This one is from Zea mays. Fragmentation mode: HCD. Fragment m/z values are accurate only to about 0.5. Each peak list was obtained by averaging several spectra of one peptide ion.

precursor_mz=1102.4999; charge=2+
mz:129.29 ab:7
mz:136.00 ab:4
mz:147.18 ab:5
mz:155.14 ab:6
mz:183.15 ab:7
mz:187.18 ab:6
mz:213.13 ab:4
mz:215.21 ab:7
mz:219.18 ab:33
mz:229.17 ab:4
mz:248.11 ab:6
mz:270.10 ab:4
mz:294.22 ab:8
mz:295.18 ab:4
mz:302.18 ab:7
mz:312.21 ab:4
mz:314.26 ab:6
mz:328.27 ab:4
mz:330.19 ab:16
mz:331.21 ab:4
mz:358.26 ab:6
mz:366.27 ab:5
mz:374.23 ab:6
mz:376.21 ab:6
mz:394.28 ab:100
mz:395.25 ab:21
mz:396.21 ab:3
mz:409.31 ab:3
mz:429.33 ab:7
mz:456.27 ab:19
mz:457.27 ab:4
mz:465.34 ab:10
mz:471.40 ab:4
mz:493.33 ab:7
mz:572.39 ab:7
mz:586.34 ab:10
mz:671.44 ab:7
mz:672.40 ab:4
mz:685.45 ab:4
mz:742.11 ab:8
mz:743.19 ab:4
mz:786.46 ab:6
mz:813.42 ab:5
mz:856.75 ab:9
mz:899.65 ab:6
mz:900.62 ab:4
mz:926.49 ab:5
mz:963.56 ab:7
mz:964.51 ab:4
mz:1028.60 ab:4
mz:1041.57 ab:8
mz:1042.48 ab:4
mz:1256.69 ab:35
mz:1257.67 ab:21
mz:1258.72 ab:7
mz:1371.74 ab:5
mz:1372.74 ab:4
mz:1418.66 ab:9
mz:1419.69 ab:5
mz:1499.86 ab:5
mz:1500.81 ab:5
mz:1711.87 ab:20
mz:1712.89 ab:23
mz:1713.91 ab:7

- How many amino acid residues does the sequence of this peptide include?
  19 amino acid residues.

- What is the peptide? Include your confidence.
  1) M(ox)VFVPDGADPMELDVYDFK (secure)

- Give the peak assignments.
  147.18 y1; 294.22 y2; 409.31 y3; 671.44 y5; 786.46 y6; 899.65 y7; 1028.60 y8; 1256.69 y10; 1371.74 y11; 1499.86 y13; 1711.87 y15; 856.75 y15++; 394.28 b3; 493.33 b4; 1418.66 b13; 229.17 b2-H2O; 376.21 b3-H2O; 219.18 a2; 366.27 a3; 465.34 a4; 395.25 b3 isotope; 900.62 y7 isotope; 1257.67 y10 isotope; 1372.74 y11 isotope; 1419.69 b13 isotope; 1500.81 y13 isotope; 1712.89 y15 isotope

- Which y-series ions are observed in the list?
  y1, y2, y3, y5, y6, y7, y8, y10, y11, y13 and y15.

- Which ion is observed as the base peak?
  Ion b3 is the peak at m/z 394.28: the first 3 residues (MVF), charge 1+.

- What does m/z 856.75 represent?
  The peak at m/z 856.75 is the ion y15++, which here means the last 15 residues (PDGADPMELDVYDFK), charge 2+.

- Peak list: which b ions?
  b3, b4 and b13.